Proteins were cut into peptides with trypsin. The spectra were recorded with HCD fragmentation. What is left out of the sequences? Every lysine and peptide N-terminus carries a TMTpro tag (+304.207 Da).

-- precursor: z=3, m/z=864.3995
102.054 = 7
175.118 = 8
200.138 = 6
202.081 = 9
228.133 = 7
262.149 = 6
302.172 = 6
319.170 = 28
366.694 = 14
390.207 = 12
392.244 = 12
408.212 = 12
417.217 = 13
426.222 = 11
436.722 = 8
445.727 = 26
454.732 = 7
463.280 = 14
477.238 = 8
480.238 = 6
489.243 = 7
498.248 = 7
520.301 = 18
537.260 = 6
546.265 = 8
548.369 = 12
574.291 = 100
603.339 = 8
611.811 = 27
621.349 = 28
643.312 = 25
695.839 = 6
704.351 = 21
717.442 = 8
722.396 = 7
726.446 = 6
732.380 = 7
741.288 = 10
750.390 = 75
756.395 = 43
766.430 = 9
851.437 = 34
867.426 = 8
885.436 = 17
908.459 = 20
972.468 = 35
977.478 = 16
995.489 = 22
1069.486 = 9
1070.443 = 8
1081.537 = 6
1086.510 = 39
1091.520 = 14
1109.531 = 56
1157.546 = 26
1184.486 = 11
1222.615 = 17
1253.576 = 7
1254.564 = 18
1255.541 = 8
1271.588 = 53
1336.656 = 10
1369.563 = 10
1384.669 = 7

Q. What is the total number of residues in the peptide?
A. It has 23 residues.

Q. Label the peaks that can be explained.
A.
102.054 imm E
175.118 y1
200.138 NI-CO internal
202.081 SN internal
228.133 NI internal
262.149 y2
319.170 y3
390.207 y4
392.244 b1
463.280 b2
477.238 y5
520.301 b3
574.291 y6
603.339 b4-H2O
621.349 b4
643.312 y7-H3PO4
722.396 a5
732.380 b5-H2O
741.288 y7
750.390 b5
756.395 y8-H3PO4
851.437 b6
885.436 y9-H3PO4
908.459 b7
972.468 y10-H3PO4
977.478 b8-H2O
995.489 b8
1070.443 y10
1081.537 a9
1086.510 y11-H3PO4
1091.520 b9-H2O
1109.531 b9
1157.546 y12-H3PO4
1184.486 y11
1222.615 b10
1271.588 y13-H3PO4
1336.656 b11
1369.563 y13
1384.669 y14-H3PO4

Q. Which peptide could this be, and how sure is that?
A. SAGTETGSNINANSELS(ph)PSAGSR
Estimated confidence: 0.99
Close rivals: n/a

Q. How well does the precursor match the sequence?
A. By calculation the m/z is 864.4017, which means an error of -2.5 ppm.

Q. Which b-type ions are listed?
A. b1, b2, b3, b4, b5, b6, b7, b8, b9, b10 and b11.